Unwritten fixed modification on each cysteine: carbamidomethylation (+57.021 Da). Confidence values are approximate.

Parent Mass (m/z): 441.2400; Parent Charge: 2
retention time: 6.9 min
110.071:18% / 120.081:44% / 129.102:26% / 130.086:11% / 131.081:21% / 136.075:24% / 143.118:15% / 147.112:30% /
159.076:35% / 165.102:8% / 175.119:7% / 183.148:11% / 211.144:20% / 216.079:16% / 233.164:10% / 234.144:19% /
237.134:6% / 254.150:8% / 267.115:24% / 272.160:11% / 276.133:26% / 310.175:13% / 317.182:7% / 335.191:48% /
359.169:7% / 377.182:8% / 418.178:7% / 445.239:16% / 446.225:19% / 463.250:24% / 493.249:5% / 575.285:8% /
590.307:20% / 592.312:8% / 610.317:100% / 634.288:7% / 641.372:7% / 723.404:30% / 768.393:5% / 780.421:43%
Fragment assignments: 147.11 (y1 +K); 234.14 (y2 +S); 335.19 (y3 +T); 463.25 (y4 +Q); 610.32 (y5 +F); 723.40 (y6 +L); 780.42 (y7 +G); 159.08 (b2 +TG); 272.16 (b3 +L); 129.10 (y1-H2O); 130.09 (y1-NH3); 317.18 (y3-H2O); 445.24 (y4-H2O); 446.23 (y4-NH3); 592.31 (y5-H2O); 254.15 (b3-H2O); 131.08 (a2); 276.13 (int FQ); 359.17 (int FQT-H2O); 377.18 (int FQT); 120.08 (Imm-F)
Putative peptide: TGLFQTSK
Match probability: 0.99
Bonds covered: 7 of 7
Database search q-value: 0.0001
Precursor neutral mass: 880.465 Da
Residues the ladder does not order: none

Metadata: enzyme=trypsin. Acquired on Orbitrap Fusion Lumos.